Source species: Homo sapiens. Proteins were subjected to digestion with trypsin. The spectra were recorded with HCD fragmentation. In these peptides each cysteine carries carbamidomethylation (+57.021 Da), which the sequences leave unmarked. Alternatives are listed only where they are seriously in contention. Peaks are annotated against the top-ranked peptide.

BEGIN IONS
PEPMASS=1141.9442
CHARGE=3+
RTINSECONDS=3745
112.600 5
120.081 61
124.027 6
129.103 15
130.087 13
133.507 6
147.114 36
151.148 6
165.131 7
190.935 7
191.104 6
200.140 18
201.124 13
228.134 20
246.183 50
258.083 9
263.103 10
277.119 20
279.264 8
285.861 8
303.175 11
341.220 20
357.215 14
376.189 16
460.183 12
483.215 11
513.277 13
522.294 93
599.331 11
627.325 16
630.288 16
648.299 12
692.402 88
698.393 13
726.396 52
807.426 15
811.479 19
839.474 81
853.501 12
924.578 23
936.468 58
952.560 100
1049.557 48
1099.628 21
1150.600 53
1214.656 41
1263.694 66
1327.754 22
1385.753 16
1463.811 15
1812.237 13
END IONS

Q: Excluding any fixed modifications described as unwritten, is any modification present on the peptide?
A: No, nothing to report.

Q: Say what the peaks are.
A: y1 147.11 | y2 246.18 | y4 522.29 | y6 692.40 | y7 807.43 | y8 936.47 | y9 1049.56 | y10 1150.60 | y11 1263.69 | y13 1463.81 | b3 228.13 | b5 513.28 | b6 627.33 | b7 726.40 | b8 839.47 | b9 952.56 | b10 1099.63 | b11 1214.66 | b12 1327.75 | y1-NH3 130.09 | y3-H2O 357.22 | a2 129.10 | a3 200.14 | a6 599.33 | a7 698.39 | a8 811.48 | int(SI) 201.12 | int(FD) 263.10 | int(FE) 277.12 | int(IFD) 376.19 | imm(F) 120.08

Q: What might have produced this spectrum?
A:
- VGAERNVLIFDLGGGTFDVSILTIEDGIFEVK, probability 99%

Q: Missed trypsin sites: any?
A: 1; cleavage was missed after R5.

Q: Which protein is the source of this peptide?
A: Heat shock cognate 71 kDa protein (HSPA8, P11142), residues 189 to 220.

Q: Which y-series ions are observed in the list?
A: y1, y2, y4, y6, y7, y8, y9, y10, y11 and y13.